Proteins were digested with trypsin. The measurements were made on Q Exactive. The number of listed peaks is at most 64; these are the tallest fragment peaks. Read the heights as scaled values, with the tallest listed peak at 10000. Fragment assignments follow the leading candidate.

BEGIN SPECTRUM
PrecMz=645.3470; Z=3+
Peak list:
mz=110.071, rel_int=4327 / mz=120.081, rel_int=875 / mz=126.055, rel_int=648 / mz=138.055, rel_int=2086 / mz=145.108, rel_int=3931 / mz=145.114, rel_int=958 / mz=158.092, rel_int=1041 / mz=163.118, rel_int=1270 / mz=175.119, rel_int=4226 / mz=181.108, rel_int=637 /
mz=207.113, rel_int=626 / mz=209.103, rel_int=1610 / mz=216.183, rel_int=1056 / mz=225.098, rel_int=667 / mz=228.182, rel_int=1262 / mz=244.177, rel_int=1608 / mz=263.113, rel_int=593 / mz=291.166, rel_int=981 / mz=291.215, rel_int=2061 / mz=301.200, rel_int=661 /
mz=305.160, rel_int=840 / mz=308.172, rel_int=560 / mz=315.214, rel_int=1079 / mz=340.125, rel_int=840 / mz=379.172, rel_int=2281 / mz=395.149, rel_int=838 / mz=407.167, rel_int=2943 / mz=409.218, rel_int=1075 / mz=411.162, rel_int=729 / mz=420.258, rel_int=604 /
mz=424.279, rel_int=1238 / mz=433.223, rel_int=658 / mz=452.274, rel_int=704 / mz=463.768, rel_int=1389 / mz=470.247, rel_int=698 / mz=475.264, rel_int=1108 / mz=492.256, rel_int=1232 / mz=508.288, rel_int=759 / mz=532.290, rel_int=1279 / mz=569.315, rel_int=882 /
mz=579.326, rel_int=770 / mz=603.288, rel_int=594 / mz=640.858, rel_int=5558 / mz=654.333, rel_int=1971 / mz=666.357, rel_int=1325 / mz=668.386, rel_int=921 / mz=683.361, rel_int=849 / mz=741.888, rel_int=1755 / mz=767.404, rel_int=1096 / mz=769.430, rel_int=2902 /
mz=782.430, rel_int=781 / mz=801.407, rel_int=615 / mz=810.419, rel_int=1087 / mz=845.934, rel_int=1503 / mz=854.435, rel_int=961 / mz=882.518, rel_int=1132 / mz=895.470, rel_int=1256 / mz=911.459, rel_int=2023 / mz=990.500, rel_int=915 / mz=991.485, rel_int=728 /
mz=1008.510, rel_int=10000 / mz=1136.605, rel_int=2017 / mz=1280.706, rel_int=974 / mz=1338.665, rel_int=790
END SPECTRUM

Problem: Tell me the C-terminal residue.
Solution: Residue: arginine (R).

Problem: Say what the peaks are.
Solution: 175.119 y1 +R, 409.218 y3 +SF, 508.288 y4 +V, 579.326 y5 +A, 666.357 y6 +S, 767.404 y7 +T, 854.435 y8 +S, 911.459 y9 +G, 1008.510 y10 +P, 1280.706 y11 +K[iTRAQ4plex], 640.858 y11++, 741.888 y13++ +SD, 810.419 y14++ +H, 845.934 y15++ +A, 244.177 b1 +[iTRAQ4plex]-V, 315.214 b2 +A, 452.274 b3 +H, 654.333 b5 +SD, 463.768 b6++ +K[iTRAQ4plex], 158.092 y1-NH3, 305.160 y2-NH3, 990.500 y10-H2O, 991.485 y10-NH3, 801.407 y14-H2O++, 532.290 b8-NH3++, 216.183 a1, 424.279 a3, 181.108 internal AH-CO, 209.103 internal AH, 225.098 internal HS, 340.125 internal HSD, 411.162 internal AHSD, 475.264 internal SDK[iTRAQ4plex], 110.071 immonium H, 120.081 immonium F, 145.108 whole tag

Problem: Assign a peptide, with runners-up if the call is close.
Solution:
1. [iTRAQ4plex]-VAHSDK[iTRAQ4plex]PGSTSAVSFR (99%)

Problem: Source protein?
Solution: Vesicle-associated membrane protein-associated protein A (Vapa, Q9WV55), residues 206 to 221.

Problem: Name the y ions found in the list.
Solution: y1, y3, y4, y5, y6, y7, y8, y9, y10, y11, y13, y14 and y15.

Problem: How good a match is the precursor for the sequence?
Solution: The m/z calculates to 645.3493, so the error is -3.6 ppm.

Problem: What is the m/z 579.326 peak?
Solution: Ion y5 is the peak at m/z 579.326: the last 5 residues (AVSFR), charge 1+.